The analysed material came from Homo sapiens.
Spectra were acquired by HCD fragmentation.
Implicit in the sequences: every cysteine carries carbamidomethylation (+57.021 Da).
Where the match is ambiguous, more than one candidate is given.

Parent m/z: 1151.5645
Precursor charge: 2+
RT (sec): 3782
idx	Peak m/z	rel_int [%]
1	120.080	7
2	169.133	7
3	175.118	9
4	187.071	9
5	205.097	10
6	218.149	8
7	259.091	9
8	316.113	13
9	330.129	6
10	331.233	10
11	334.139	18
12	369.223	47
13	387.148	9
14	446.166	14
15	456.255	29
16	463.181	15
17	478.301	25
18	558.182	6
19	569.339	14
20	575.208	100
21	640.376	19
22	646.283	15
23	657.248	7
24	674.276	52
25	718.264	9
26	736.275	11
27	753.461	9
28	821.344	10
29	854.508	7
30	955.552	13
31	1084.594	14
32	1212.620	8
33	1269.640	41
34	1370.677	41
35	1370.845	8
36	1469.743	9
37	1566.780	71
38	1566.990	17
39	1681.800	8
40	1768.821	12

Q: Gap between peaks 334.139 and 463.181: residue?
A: Spacing 129.042 -> glutamate (E), residue mass 129.043.

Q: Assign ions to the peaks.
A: 175.118 y1 +R, 369.223 y3 +PP, 456.255 y4 +S, 569.339 y5 +L, 640.376 y6 +A, 753.461 y7 +L, 854.508 y8 +T, 955.552 y9 +T, 1084.594 y10 +E, 205.097 b2 +FG, 334.139 b3 +E, 463.181 b4 +E, 736.275 b7 +ASD, 718.264 b7-H2O, 316.113 internal GEE, 330.129 internal EEA, 387.148 internal GEEA, 120.080 F immonium

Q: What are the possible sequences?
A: FGEEASDPVTGQETTLALSPPR (prob. 99%)

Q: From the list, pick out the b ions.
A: b2, b3, b4 and b7.